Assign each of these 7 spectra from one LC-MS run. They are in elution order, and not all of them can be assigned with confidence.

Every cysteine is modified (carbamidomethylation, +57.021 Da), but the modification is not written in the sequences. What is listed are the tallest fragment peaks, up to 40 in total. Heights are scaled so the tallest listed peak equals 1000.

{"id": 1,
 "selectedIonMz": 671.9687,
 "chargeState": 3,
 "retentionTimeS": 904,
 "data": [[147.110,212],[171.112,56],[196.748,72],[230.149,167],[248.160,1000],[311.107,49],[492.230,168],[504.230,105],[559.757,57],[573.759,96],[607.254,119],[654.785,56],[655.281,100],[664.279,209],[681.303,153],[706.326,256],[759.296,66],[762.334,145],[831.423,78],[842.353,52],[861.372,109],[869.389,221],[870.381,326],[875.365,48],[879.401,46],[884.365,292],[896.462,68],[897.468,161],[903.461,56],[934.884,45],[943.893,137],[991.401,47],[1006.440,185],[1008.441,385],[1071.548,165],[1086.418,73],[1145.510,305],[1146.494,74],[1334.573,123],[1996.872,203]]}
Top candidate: KFM[Dioxidation]QNPTEHYVDEDTK - 0.85
Modified residues: dioxidation on M3
Chemical formula: C86H128N22O32S
Protein: ATP-dependent RNA helicase SUB2 (SMACR_05233, A0A8S8ZT97)
Taxon: Sordaria macrospora
Order not fixed by the main ion series: K1-N5, P6-T7, E13-D14
Annotation: y1+ 147.110 | y2-H2O+ 230.149 | y2+ 248.160 | int. FM[Dioxidation] 311.107 | y4+ 492.230 | y5+ 607.254 | b10++ 654.785 | b5-NH3+ 664.279 | b5+ 681.303 | y6+ 706.326 | y7+ 869.389 | b14-NH3++ 875.365 | b7+ 879.401 | y15-NH3++ 934.884 | b8-NH3+ 991.401 | y8+ 1006.440 | b8+ 1008.441 | b9+ 1145.510

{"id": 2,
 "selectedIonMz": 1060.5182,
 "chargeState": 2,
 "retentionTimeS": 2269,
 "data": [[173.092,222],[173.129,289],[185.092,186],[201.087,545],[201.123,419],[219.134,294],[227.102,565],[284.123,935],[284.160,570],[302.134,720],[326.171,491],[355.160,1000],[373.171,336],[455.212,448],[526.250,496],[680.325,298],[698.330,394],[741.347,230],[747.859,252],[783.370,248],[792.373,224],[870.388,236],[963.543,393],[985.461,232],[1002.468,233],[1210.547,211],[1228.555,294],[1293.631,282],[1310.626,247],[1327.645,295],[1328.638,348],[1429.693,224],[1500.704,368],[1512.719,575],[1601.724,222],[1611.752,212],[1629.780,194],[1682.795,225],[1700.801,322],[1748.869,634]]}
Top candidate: AETAPEVEASQEKETVTTVT - 0.90
Modified residues: none
Chemical formula: C88H146N22O38
Protein: AMP-activated protein kinase glycogen-binding domain-containing protein (SMACR_07073, A0A8S8ZLW7)
Taxon: Sordaria macrospora
Cleavage: one end was not made by the enzyme
Order not fixed by the main ion series: A1-E2, P5-V7, A9-S10, Q11-T18, V19-T20
Annotation: a2+ 173.092 | b2+ 201.087 | y2-H2O+ 201.123 | y2+ 219.134 | int. PE 227.102 | b3-H2O+ 284.123 | b3+ 302.134 | int. PEV 326.171 | b4-H2O+ 355.160 | b4+ 373.171 | int. PEVE 455.212 | int. PEVEA 526.250 | b7-H2O+ 680.325 | b7+ 698.330 | b14-H2O++ 741.347 | b10+ 985.461 | y12+ 1293.631 | b16-NH3+ 1682.795

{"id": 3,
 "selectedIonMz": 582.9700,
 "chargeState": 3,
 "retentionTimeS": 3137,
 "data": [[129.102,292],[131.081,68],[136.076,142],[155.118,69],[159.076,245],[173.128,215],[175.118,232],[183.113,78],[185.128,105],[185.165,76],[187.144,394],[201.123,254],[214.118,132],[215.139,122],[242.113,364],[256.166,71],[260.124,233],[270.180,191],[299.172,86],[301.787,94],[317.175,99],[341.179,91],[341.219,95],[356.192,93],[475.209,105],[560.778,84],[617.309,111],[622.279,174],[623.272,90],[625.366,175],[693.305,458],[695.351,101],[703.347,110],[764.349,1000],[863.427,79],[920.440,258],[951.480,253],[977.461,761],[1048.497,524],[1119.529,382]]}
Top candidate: TGTVGVIAAGGVAAFM[Dioxidation]HR - 0.85
Modified residues: dioxidation on M16
Chemical formula: C75H123N23O23S
Protein: DUF676 domain-containing protein (SMACR_07853, A0A8S8ZFI6)
Taxon: Sordaria macrospora
Order not fixed by the main ion series: T1-G2, V4-I7, M16-H17
Annotation: a2+ 131.081 | b2+ 159.076 | int. TV-CO 173.128 | y1+ 175.118 | int. TV-H2O 183.113 | int. IA 185.128 | int. TV 201.123 | int. GGV 214.118 | b3-H2O+ 242.113 | int. VGV 256.166 | b3+ 260.124 | int. GVI 270.180 | int. GVAA 299.172 | b4-H2O+ 341.179 | int. GVIA 341.219 | y3+ 475.209 | y4+ 622.279 | y5+ 693.305 | y6+ 764.349 | y7+ 863.427 | y8+ 920.440 | y9+ 977.461 | y10+ 1048.497 | y11+ 1119.529

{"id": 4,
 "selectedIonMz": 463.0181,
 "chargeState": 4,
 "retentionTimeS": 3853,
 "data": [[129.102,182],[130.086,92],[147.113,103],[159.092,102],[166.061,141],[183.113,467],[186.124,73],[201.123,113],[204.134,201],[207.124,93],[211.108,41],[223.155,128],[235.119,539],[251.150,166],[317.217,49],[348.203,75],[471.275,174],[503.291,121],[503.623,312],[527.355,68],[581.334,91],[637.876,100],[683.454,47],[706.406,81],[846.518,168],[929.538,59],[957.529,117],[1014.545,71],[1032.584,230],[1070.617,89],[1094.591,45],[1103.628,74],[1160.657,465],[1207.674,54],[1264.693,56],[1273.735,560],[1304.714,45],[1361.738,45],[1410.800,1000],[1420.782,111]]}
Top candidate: EVLPHLGAWYRPLLGK - 0.99
Modified residues: none
Chemical formula: C89H137N23O20
Protein: Uncharacterized protein (SMACR_02671, A0A8S9A356)
Taxon: Sordaria macrospora
Cleavage: one end was not made by the enzyme
Order not fixed by the main ion series: E1-L3, A8-W9, P12-L13
Annotation: y1-H2O+ 129.102 | y1-NH3+ 130.086 | y1+ 147.113 | immonium W 159.092 | y2-H2O+ 186.124 | a2+ 201.123 | y2+ 204.134 | int. PH-CO 207.124 | b2-H2O+ 211.108 | int. HL-CO 223.155 | int. PH 235.119 | int. HL 251.150 | y3+ 317.217 | int. LPH 348.203 | y13+++ 503.291 | y5+ 527.355 | y6+ 683.454 | y7+ 846.518 | y9+ 1103.628 | y10+ 1160.657 | y11+ 1273.735 | y12+ 1410.800

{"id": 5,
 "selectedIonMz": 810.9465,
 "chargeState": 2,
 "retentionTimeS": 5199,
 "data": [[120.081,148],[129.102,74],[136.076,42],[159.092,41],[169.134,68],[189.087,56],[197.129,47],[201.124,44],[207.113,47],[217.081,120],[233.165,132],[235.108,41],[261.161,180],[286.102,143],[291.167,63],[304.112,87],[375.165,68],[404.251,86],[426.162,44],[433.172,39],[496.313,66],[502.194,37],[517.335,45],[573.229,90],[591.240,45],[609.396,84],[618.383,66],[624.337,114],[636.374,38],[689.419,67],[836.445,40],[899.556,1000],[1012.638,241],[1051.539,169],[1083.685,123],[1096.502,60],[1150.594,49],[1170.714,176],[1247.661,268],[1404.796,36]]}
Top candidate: SESFSALPLATLIGSK - 0.99
Modified residues: none
Chemical formula: C73H121N17O24
Protein: Serine/threonine-protein phosphatase (SMACR_04499, A0A8S9A1T8)
Taxon: Sordaria macrospora
Cleavage: one end was not made by the enzyme
Order not fixed by the main ion series: S1-E2, P8-L9, G14-K16
Annotation: immonium F 120.081 | y1-H2O+ 129.102 | a2+ 189.087 | int. SF-CO 207.113 | b2+ 217.081 | int. SF 235.108 | b3-H2O+ 286.102 | y3+ 291.167 | b3+ 304.112 | y4+ 404.251 | b4-H2O+ 433.172 | int. PLATL 496.313 | y5+ 517.335 | b6-H2O+ 591.240 | int. PLATLI 609.396 | y6+ 618.383 | y7+ 689.419 | y9+ 899.556 | y10+ 1012.638 | y11+ 1083.685 | y12+ 1170.714 | y14+ 1404.796

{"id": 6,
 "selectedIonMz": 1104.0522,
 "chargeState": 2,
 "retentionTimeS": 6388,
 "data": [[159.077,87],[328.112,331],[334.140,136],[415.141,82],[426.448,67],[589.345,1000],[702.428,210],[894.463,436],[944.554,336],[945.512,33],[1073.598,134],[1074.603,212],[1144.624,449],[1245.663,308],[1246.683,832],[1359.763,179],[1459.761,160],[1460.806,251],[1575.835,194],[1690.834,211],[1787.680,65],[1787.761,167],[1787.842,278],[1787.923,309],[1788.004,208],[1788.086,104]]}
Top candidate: DAFSPNDTLTAEEILPFAVR as its M+1 isotope - 0.50 / DAFSPN[Deamidated]DTLTAEEILPFAVR - 0.35
Either deamidation, or the instrument picked a heavier isotope.
Protein: TPR repeat-containing protein (SMACR_07281, A0A8S8ZLY3)
Taxon: Sordaria macrospora
Annotation (top candidate): a2+ 159.077 | b3+ 334.140 | y5+ 589.345 | y6+ 702.428 | y8+ 944.554 | y9+ 1073.598 | y9+ isotope 1074.603 | y10+ 1144.624

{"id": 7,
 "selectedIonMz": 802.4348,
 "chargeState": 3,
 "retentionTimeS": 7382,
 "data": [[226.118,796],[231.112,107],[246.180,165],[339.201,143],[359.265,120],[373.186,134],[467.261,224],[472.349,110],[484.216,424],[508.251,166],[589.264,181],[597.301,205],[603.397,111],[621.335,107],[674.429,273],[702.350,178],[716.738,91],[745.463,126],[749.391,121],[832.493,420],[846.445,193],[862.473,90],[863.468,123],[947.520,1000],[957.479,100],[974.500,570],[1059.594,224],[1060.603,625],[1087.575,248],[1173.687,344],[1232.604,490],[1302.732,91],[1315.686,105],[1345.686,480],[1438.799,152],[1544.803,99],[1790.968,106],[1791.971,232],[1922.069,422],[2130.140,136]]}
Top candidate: [Glu->pyro-Glu]-EFPQLQLEHQLIDSAAMLLVK - 0.70
Annotation: int. PQ 226.118 | a2+ 231.112 | y2+ 246.180 | int. PQL 339.201 | y3+ 359.265 | int. FPQ 373.186 | int. PQLQ 467.261 | y4+ 472.349 | b4+ 484.216 | int. QLEH 508.251 | b5+ 597.301 | y6+ 674.429 | y7+ 745.463 | y8+ 832.493 | y9+ 947.520 | y10+ 1060.603 | y11+ 1173.687 | b10+ 1232.604 | b11+ 1345.686 | y13+ 1438.799 | y16-H2O+ 1790.968 | y16-NH3+ 1791.971 | y17+ 1922.069 | y19-NH3+ 2130.140

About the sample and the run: Sample source (organism): Sordaria macrospora. Proteogenomics study refining the genome annotation of the model fungus Sordaria macrospora by combining database searches, six-frame translation and de novo peptide sequencing. Wild-type mycelium was grown in different media (BMM, CM, SWG) and for different times (2 to 7 days) to cover developmental and physiological states, including detection of A-to-I RNA editing events. The sample: strain: R19027 (wild type); genotype: wild type; genome: PRJNA391581; material: mycelium; time: 7 days; medium: BMM liquid medium; method: trypsin digestion, pH 8. Enzyme used for proteolysis: trypsin.